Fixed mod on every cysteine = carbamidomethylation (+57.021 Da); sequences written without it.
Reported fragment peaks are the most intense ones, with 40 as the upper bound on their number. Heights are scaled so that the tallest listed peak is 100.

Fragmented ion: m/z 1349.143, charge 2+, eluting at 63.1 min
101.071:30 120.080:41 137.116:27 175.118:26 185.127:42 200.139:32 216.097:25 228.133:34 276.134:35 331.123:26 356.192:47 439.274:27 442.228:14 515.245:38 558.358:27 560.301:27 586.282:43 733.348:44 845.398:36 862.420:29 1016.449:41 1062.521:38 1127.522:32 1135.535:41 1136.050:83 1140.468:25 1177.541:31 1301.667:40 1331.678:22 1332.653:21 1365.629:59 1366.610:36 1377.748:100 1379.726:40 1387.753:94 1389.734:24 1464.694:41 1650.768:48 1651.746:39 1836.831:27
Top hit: AALDSGAFQSVWVSTDHDEIENVAK[Label:13C(6)15N(2)], highly likely
Mods: a heavy SILAC label on K25
Molecular formula: C111[13C]6H177N29[15N]2O42
Calculated mass: 2696.2809 Da
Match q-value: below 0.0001
Species: Homo sapiens
Observed mass: 2696.271 Da
Stretches of unproven order: A1-G6, Q9-V11, S14-T15, H17-E21, N22-K25
Fragment annotation:
1365.629  y_12
1650.768  y_14
733.348  b_8
586.282  b_7
1464.694  y_13
120.080  immonium F
515.245  b_6
1062.521  y_9
276.134  internal GAF
1177.541  y_10
101.071  immonium Q
137.116  y_1-H2O
439.274  y_4
331.123  internal DSGA
216.097  internal SGA
1332.653  b_13

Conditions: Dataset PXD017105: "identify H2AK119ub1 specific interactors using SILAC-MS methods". Sample source (organism): Homo sapiens. Sample conditions: strain: HEK293T; material: nuclear extract pull-down; extract: mononucleosome pull-down, in-gel digest; bait: H2AK119ub1 mononucleosome and unmodified H2A mononucleosome mixed. The protease used was trypsin. Mass spectrometer: Q Exactive. Fragmentation method: HCD.